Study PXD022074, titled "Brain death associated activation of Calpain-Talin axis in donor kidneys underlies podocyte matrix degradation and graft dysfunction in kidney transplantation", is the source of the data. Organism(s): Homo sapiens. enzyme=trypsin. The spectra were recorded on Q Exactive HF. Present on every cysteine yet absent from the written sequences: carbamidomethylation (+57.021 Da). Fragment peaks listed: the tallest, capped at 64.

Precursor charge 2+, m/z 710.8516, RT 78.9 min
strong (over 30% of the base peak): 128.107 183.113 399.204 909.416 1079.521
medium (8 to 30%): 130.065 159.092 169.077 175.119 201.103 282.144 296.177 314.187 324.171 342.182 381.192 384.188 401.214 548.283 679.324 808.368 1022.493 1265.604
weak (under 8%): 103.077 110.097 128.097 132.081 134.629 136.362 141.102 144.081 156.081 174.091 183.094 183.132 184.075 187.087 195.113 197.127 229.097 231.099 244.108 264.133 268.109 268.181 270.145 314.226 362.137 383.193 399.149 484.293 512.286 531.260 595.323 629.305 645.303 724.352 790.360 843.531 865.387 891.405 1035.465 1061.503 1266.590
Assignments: 175.119 = y1 | 401.214 = y3 | 548.283 = y4 | 679.324 = y5 | 808.368 = y6 | 909.416 = y7 | 1022.493 = y8 | 1079.521 = y9 | 1265.604 = y10 | 342.182 = b2 | 399.204 = b3 | 512.286 = b4 | 384.188 = y3-NH3 | 531.260 = y4-NH3 | 790.360 = y6-H2O | 891.405 = y7-H2O | 1061.503 = y9-H2O | 324.171 = b2-H2O | 381.192 = b3-H2O | 595.323 = b5-H2O | 128.107 = a1 | 314.187 = a2 | 484.293 = a4 | 231.099 = int TE | 244.108 = int WG | 362.137 = int TEM | 159.092 = Imm-W
Possible identities:
- (+42.01)-LWGLTEMFPER (85%)
Modifications: acetylation on the N-terminus
Chemical formula: C66H97N15O18S
Calculated monoisotopic mass: 1419.6857 Da
Precursor error: +2.1 ppm
Cleavages seen: 9 of 10
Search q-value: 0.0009
Order taken from the database: P9-E10